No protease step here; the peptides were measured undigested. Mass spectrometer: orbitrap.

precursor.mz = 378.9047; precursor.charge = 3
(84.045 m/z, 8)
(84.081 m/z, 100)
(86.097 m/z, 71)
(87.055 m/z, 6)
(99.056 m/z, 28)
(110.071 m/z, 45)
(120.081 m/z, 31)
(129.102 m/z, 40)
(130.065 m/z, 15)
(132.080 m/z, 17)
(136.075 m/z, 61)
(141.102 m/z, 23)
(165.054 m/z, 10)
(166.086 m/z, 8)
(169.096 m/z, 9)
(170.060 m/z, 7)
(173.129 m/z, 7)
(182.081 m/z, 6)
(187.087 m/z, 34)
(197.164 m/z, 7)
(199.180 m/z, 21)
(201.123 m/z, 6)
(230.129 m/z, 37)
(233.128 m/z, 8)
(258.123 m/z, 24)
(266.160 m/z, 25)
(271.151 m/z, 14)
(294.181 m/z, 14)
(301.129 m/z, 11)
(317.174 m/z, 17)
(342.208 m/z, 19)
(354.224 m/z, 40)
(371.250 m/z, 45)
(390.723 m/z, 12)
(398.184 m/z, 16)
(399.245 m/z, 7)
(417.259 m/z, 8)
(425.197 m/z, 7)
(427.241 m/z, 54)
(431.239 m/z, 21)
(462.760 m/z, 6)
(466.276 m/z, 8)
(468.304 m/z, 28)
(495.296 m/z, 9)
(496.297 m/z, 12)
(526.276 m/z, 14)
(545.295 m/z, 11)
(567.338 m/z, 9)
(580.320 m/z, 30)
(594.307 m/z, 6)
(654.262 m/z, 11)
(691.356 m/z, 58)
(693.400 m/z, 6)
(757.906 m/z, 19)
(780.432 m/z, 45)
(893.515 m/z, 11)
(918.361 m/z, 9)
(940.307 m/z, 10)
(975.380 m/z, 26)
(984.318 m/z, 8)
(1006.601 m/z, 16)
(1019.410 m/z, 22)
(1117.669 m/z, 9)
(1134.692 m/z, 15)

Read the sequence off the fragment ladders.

For the precursor at m/z 378.9047 in charge state 3+, the neutral mass is 1133.692 Da.

y series, read from the C-terminus, beginning at water plus a proton (19.018):
y1 182.081: +163.063 = Y
y3 466.276: +284.195 = a gap that may be K + R (this step gives no order)
y4 580.320: +114.044 = N
y5 693.400: +113.080 = L/I
y6 780.432: +87.032 = S
y7 893.515: +113.083 = L/I
y8 1006.601: +113.086 = L/I
Interval from the last y ion to the full peptide (MH+): 128.10 = K

Reading, N- to C-terminus: KLLSLN{284.195}Y (unresolved stretches are given as masses). L is written for L/I.

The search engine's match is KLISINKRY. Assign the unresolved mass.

284.195 = KR (calculated 284.196)
Peptide mass: 1133.692 Da (calculated).

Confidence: high
Assignments: immonium K-NH3 84.08, immonium L/I 86.10, immonium N 87.06, immonium Y 136.08, y_1 182.08, y_6^2 390.72, internal NKR 399.25, y_3 466.28, b_8-H2O^2 468.30, y_8-NH3^2 495.30, y_4 580.32, y_5 693.40, y_6 780.43, y_7 893.52, y_8 1006.60, parent 1134.69